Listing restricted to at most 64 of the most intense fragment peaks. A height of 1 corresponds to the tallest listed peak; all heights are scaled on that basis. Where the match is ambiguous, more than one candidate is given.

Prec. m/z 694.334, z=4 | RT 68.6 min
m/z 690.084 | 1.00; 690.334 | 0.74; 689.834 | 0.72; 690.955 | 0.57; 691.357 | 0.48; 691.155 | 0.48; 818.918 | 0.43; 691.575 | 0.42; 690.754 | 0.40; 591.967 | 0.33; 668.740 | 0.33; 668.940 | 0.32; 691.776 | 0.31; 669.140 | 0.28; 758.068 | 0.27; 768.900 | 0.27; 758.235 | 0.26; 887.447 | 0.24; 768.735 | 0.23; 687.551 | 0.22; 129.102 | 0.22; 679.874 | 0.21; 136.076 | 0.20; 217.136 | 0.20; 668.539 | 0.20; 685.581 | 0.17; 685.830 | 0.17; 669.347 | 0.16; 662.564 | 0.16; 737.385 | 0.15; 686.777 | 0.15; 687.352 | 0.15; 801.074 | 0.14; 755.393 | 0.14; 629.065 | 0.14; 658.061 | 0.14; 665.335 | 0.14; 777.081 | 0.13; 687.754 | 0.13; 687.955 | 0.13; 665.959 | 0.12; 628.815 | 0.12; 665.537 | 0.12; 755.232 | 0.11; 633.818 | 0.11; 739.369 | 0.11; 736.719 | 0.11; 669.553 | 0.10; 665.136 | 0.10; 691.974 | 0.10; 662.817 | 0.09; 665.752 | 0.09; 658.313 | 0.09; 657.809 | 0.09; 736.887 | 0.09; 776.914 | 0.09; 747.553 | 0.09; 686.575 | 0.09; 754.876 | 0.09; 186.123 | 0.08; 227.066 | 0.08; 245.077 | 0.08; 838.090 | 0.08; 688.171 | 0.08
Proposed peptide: EDEGKEEAIHYDDRAVGELLDRSK (prob. 90%)
Modifications: none | Elemental formula: C116H184N34O45 | Share of listed intensity explained: 34% | Bonds covered: 7 of 23 | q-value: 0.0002 | From protein: Chromodomain-helicase-DNA-binding protein Mi-2 homolog isoform X1 (LOC113504594, A0A7E5WPT3) | Species: Trichoplusia ni | Observed mass: 2773.307 Da | Order taken from the database: E1-D2, G4-K5, E6-I9, D13-K24
Fragment ions: y12++ 679.874, y13++ 737.385, y14++ 818.918, y15++ 887.447, y15+++ 591.967, y19+++ 739.369, y21+++ 801.074, b2 245.077, y1-H2O 129.102, b2-H2O 227.066, p-H2O++++ 689.834, p-NH3++++ 690.084, imm(Y) 136.076, p-NH3++++ M+1 690.334

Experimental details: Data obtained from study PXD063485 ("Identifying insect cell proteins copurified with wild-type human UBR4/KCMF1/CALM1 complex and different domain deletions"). Biological source: Trichoplusia ni. Protein digestion was performed with trypsin. Data were collected with HCD fragmentation on Orbitrap Exploris 480.